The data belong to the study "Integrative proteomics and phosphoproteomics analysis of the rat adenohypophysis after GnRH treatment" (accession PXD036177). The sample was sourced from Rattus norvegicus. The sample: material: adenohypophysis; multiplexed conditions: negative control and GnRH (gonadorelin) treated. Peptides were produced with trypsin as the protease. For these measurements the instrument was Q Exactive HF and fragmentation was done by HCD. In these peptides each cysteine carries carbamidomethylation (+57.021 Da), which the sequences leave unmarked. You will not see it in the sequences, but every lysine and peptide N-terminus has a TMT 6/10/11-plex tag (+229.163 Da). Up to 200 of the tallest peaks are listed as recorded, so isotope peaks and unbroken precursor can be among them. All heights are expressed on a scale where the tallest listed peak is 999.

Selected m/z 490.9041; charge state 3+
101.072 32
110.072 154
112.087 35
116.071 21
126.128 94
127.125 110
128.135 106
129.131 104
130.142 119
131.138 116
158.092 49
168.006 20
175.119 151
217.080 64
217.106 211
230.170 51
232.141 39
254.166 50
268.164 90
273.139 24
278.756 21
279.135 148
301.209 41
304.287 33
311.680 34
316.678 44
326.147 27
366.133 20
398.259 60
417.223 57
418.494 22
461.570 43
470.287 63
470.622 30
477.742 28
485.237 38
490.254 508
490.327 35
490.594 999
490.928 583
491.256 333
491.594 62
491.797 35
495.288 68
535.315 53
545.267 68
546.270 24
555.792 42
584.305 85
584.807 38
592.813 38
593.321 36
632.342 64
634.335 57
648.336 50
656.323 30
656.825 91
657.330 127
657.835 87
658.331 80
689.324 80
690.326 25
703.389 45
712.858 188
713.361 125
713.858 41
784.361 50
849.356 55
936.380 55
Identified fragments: 175.119 = y1 | 232.141 = y2 | 545.267 = y5 | 273.139 = y5++ | 689.324 = y7 | 849.356 = y8 | 936.380 = y9 | 301.209 = b1 | 398.259 = b2 | 535.315 = b3 | 268.164 = b3++ | 311.680 = b4++ | 158.092 = y1-NH3 | 110.072 = imm H | 112.087 = imm R-NH3 | 230.170 = whole tag | 126.128 = reporter | 127.125 = reporter | 128.135 = reporter | 129.131 = reporter | 130.142 = reporter | 131.138 = reporter | 546.270 = y5 iso1 | 690.326 = y7 iso1
Peptide call: APHSCGSPSEGR
Match probability: 99%
Modifications: only the fixed ones
Chemical formula: C56[13C]4H96N19[15N]O21S
Intensity explained: 26%
Bonds covered: 8 of 11
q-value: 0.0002
Precursor neutral mass: 1469.690 Da